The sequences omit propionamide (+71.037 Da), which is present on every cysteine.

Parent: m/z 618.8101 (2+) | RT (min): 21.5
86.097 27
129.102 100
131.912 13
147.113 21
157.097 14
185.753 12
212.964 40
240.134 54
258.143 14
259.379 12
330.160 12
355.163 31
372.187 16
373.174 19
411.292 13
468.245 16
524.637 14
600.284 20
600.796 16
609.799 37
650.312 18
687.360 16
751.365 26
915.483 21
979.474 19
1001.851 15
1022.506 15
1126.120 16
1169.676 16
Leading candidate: EKDLTLM[Oxidation]QDK 99%
Molecular formula: C51H89N13O20S; Calculated mass: 1235.6068 Da; Mass error: -0.9 ppm; Intensity explained: 60%; Bond coverage: 5 of 9; Taxon: Bos taurus; Observed mass: 1235.606 Da; Order taken from the database: E1-K2, L6-D9
Explained peaks: 86.097 (imm(L/I)) | 129.102 (y1-18) | 147.113 (y1) | 240.134 (b2-18) | 258.143 (b2) | 355.163 (b3-18) | 372.187 (y3-18) | 373.174 (b3) | 468.245 (b4-18) | 609.799 (prec-18^2) | 650.312 (y5) | 751.365 (y6) | 979.474 (y8)

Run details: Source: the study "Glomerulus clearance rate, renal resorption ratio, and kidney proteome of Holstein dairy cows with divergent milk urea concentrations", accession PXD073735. Taxonomy: Bos taurus. Conditions of this sample: strain: German Holstein; material: kidney cortex and medulla; medium: total mixed ration, 15% crude protein. The proteins underwent trypsin digestion. Mass spectrometer used: Q Exactive HF.